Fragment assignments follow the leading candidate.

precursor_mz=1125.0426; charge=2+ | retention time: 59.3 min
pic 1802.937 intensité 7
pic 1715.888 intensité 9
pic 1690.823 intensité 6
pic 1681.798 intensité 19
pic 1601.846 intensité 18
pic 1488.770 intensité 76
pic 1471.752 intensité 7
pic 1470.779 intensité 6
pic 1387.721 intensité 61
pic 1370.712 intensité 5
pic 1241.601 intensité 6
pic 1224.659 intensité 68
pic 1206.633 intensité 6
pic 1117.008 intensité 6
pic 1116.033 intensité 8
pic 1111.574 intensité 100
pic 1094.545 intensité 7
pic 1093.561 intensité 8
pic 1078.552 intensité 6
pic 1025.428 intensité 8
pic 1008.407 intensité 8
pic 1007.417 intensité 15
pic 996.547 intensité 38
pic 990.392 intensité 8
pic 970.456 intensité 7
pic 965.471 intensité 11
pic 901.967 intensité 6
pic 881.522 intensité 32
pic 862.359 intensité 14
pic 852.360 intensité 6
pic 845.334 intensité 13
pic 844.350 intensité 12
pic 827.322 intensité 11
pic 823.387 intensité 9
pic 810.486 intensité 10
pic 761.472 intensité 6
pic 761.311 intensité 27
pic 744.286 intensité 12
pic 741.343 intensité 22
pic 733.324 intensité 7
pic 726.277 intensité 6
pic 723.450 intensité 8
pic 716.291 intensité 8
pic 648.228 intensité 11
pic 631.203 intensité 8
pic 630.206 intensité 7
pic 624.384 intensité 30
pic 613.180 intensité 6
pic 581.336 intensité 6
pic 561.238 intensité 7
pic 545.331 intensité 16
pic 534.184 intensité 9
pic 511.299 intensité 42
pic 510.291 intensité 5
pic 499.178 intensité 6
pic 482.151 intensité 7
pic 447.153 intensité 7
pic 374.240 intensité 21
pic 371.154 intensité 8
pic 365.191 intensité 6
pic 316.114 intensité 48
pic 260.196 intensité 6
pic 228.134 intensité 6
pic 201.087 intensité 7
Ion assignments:
- b2, 201.087
- int. NL, 228.134
- y2, 260.196
- b3, 316.114
- int. LHN, 365.191
- y3, 374.240
- b4, 447.153
- y4, 511.299
- b5, 534.184
- y5, 624.384
- b6-17, 631.203
- b6, 648.228
- y6, 723.450
- b7-17, 744.286
- b7, 761.311
- y7, 810.486
- b8-18, 844.350
- b8-17, 845.334
- b8, 862.359
- y8, 881.522
- y16^2, 901.967
- y9, 996.547
- b9-18, 1007.417
- b9-17, 1008.407
- b9, 1025.428
- y10-18, 1093.561
- y10-17, 1094.545
- y10, 1111.574
- precursor-18^2, 1116.033
- y11-18, 1206.633
- y11, 1224.659
- y12, 1387.721
- y13-17, 1471.752
- y13, 1488.770
- y14, 1601.846
- y15, 1715.888
- y16, 1802.937
Possible peptides:
1. AEDMSNLTYLN[+0.9840]DASVLHNLK (very strong, 99%)
Molecular formula: C96H153N25O35S
Matched intensity: 78%
Cleavages seen: 17 of 19
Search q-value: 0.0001
Observed mass: 2248.071 Da

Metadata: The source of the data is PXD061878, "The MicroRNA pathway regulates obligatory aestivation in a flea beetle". The sample was obtained from Psylliodes chrysocephalus. Experimental condition: material: whole body, adult females (pool of 4). Proteolytic enzyme: trypsin. Instrument: Q Exactive (fragmentation by HCD).